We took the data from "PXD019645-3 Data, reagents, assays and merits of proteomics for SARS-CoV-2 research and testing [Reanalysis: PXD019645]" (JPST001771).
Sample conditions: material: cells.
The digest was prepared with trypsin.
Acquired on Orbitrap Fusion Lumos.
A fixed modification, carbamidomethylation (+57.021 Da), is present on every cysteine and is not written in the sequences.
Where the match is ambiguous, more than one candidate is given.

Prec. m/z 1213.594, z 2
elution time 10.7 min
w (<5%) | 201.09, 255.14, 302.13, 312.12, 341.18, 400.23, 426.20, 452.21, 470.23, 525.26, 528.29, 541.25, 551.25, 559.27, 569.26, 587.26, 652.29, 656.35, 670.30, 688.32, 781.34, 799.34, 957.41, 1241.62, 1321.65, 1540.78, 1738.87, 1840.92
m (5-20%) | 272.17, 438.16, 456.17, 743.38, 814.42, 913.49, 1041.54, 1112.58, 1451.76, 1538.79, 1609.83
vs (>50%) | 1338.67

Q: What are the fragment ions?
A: 1338.67 -> y15+; 1538.79 -> y17+; 1609.83 -> y18+; 1451.76 -> y16+; 814.42 -> y10+; 1112.58 -> y13+; 743.38 -> y9+; 1041.54 -> y12+; 913.49 -> y11+; 272.17 -> y2+; 456.17 -> b5-H2O+; 670.30 -> b7-H2O+; 528.29 -> y6+; 569.26 -> b6-H2O+; 656.35 -> y8+; 1738.87 -> y19+; 400.23 -> y4+; 426.20 -> int PEAQ; 957.41 -> b10-H2O+; 688.32 -> b7+; 201.09 -> b2+; 255.14 -> y2-NH3+; 1241.62 -> y14+; 559.27 -> a6+; 799.34 -> b8-H2O+; 1321.65 -> y15-NH3+; 312.12 -> b3-H2O+; 302.13 -> a3+; 587.26 -> b6+

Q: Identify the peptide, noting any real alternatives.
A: EAEGSLTEASLPEAQVASGAGAGAPR (prob. 0.99)

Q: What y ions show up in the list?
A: y2, y4, y6, y8, y9, y10, y11, y12, y13, y14, y15, y16, y17, y18 and y19.

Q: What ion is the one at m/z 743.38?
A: m/z 743.38 is labelled y9+, which refers to the last 9 residues (SGAGAGAPR), charge 1+.